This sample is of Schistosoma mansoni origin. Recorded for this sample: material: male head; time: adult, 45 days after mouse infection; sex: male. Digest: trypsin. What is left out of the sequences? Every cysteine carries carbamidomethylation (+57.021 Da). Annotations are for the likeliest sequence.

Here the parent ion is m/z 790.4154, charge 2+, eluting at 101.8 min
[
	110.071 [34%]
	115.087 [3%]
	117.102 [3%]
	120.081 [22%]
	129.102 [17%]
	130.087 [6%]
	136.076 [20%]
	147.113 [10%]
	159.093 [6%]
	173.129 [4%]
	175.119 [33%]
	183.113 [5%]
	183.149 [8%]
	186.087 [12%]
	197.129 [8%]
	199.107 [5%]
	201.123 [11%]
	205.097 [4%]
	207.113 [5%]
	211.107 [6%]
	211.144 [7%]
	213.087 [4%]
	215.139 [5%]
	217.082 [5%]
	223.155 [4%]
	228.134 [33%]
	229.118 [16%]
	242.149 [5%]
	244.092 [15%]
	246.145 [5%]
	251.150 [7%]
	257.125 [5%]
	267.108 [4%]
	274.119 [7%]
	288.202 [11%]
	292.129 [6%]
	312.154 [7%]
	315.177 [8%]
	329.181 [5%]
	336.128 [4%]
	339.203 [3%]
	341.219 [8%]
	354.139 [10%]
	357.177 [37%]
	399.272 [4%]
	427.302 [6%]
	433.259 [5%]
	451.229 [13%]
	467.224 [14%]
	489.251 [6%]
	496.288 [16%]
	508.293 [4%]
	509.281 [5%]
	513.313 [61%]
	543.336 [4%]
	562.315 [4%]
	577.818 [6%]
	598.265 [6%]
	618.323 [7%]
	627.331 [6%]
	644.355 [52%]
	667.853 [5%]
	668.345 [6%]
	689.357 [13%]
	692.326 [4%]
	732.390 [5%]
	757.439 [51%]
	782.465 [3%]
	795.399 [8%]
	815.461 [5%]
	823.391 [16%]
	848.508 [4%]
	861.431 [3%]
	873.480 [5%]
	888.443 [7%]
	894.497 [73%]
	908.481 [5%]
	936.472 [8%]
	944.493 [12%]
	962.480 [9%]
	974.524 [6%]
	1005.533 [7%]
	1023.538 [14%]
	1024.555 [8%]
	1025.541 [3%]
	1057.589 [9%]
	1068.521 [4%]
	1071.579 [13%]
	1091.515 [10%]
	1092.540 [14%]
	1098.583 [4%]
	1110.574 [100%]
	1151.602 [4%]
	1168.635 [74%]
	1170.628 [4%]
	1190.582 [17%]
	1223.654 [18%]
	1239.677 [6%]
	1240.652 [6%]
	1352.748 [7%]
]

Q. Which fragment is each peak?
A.
y1 175.119
y2 288.202
y4 513.313
y5 644.355
y6 757.439
y7 894.497
y8 1023.538
y9 1110.574
y10 1223.654
b2 229.118
b3 357.177
b7 823.391
b8 936.472
y4-17 496.288
y5-17 627.331
y8-18 1005.533
y11-17(2+) 667.853
b2-18 211.107
a2 201.123
a3 329.181
a7 795.399
a8 908.481
int SE 217.082
int HL-28 223.155
int QI 242.149
int DQ 244.092
int HL 251.150
int EH 267.108
int SEH-18 336.128
int PQL 339.203
int SEH 354.139
int ISEH 467.224
H immonium 110.071

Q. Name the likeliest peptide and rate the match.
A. LDQISEHLMPQLR, very high, 99%